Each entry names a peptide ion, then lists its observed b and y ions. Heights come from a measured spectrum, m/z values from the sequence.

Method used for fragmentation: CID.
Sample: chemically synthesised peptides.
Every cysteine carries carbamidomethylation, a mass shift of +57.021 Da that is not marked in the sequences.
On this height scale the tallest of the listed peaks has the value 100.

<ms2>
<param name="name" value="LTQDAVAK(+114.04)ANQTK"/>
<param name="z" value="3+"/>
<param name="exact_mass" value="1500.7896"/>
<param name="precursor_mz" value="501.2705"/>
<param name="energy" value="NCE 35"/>
<masses>147.113 188.613 215.139 245.635 248.160 281.153 343.198 376.219 402.222 437.741 458.225 471.256 487.275 490.262 522.793 529.262 561.299 563.796 580.307 627.826 628.330 644.336 678.349 694.860 699.367 803.437 874.474 973.543</masses>
<heights>3 1 19 4 8 2 2 10 25 55 14 9 30 29 13 8 41 7 34 10 16 100 14 53 5 6 9 1</heights>
<ion>"y1" "y3++" "b2" "y4++" "y2" "y5++" "b3" "y3" "y6++" "y7++" "b4" "b8++" "y8++" "y4" "y9++" "b5" "y5" "b10++" "y10++" "b11++" "b6" "y11++" "b12++" "y12++" "b7" "y6" "y7" "y8"</ion>
</ms2>

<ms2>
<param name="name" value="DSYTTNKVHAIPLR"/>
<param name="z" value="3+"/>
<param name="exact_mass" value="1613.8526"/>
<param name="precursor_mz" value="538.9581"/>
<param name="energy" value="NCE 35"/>
<masses>175.119 203.066 288.203 353.722 366.130 385.256 403.256 405.685 455.219 467.177 498.340 523.749 524.325 559.267 568.225 569.377 574.849 615.809 625.372 664.336 682.268 706.436 720.878 750.420 805.504 810.363 909.431</masses>
<heights>8 4 1 30 3 38 5 2 3 12 30 17 27 27 3 53 45 17 100 8 2 59 3 4 7 2 11</heights>
<ion>"y1" "b2" "y2" "y6++" "b3" "y3" "y7++" "b7++" "b8++" "b4" "y4" "b9++" "y9++" "b10++" "b5" "y5" "y10++" "b11++" "y11++" "b12++" "b6" "y6" "b13++" "y13++" "y7" "b7" "b8"</ion>
</ms2>

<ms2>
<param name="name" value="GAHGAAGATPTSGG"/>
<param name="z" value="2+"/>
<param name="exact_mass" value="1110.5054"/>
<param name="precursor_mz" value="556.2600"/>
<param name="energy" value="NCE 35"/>
<masses>220.093 394.183 418.193 446.717 465.220 490.233 519.241 522.242 527.749 590.278 593.279 647.299 694.327 718.337 791.379 846.395 892.427</masses>
<heights>5 5 98 6 9 30 62 2 1 1 29 5 100 4 1 2 14</heights>
<ion>"y3" "b5" "y5" "b11++" "b6" "b12++" "y6" "b7" "y13++" "y7" "b8" "y8" "b9" "y9" "b10" "y11" "b11"</ion>
</ms2>

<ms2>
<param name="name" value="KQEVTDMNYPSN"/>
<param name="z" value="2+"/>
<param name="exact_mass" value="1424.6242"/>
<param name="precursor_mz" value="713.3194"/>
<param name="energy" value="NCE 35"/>
<masses>317.146 386.203 480.209 485.272 555.250 586.320 594.252 603.777 647.293 701.346 725.292 832.387 840.319 941.367 946.430 1040.435 1109.493 1169.478</masses>
<heights>45 2 12 9 4 6 5 6 12 6 3 8 4 8 16 2 100 2</heights>
<ion>"y3" "b3" "y4" "b4" "b9++" "b5" "y5" "b10++" "b11++" "b6" "y6" "b7" "y7" "y8" "b8" "y9" "b9" "y10"</ion>
</ms2>

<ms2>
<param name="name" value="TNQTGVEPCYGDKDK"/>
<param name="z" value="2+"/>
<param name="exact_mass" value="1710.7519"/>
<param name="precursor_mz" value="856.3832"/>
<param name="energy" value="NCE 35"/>
<masses>262.140 344.156 390.235 445.204 502.226 505.262 556.240 562.283 601.294 634.285 684.809 725.346 730.337 748.838 783.330 805.859 827.389 885.377 982.430 987.420 1111.472 1150.483 1210.541 1267.562 1322.532 1368.610 1450.627 1496.669 1565.654</masses>
<heights>2 3 6 3 2 2 2 9 5 3 4 8 12 12 3 6 1 3 100 2 38 4 9 27 6 18 1 1 4</heights>
<ion>"y2" "b3" "y3" "b4" "b5" "y4" "y9++" "y5" "b6" "y11++" "y12++" "y6" "b7" "y13++" "b14++" "y14++" "b8" "y7" "y8" "b9" "y9" "b10" "y10" "y11" "b12" "y12" "b13" "y13" "b14"</ion>
</ms2>

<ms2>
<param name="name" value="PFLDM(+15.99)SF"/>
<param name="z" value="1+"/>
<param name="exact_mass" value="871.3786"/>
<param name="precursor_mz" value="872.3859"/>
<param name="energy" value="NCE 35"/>
<masses>245.128 358.213 400.154 473.239 515.181 620.275 628.265 707.307 775.333</masses>
<heights>5 10 15 100 23 51 51 88 24</heights>
<ion>"b2" "b3" "y3" "b4" "y4" "b5" "y5" "b6" "y6"</ion>
</ms2>